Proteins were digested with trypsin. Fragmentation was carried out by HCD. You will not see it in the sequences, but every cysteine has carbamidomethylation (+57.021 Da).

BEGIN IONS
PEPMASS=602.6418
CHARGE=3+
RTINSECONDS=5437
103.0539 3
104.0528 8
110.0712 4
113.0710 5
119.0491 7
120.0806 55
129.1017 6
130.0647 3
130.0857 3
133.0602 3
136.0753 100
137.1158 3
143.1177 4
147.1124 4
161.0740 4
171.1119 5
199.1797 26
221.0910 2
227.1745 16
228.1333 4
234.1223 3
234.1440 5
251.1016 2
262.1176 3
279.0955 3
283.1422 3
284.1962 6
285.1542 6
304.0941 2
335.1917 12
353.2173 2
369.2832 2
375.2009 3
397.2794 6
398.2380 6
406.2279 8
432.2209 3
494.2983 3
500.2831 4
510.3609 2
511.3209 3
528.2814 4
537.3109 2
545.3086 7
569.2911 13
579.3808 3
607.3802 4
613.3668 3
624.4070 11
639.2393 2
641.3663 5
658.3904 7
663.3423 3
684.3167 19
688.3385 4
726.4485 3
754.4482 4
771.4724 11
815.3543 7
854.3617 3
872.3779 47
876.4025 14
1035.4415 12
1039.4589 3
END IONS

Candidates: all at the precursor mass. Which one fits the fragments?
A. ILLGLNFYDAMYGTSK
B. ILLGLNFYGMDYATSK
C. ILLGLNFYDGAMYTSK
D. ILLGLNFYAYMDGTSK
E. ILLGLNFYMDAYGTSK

Chosen: B (ILLGLNFYGMDYATSK).

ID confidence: firm
Matched peaks:
104.0528: immonium M
120.0806: immonium F
129.1017: y1-H2O
130.0857: y1-NH3
136.0753: immonium Y
143.1177: int. LG-CO
147.1124: y1
171.1119: int. LG
199.1797: a2
221.0910: int. YG
227.1745: b2
228.1333: int. LN
234.1223: int. NF-CO
234.1440: y2
251.1016: int. DY-CO
262.1176: int. NF
279.0955: int. DY
284.1962: int. LLG
285.1542: int. GLN
304.0941: int. GMD
335.1917: y3
369.2832: a4
375.2009: int. LNF
397.2794: b4
398.2380: int. LGLN
406.2279: y4
432.2209: int. GLNF
510.3609: b5
569.2911: y5
607.3802: b6-NH3
624.4070: b6
684.3167: y6
754.4482: b7-NH3
771.4724: b7
815.3543: y7
854.3617: y8-H2O
872.3779: y8
1035.4415: y9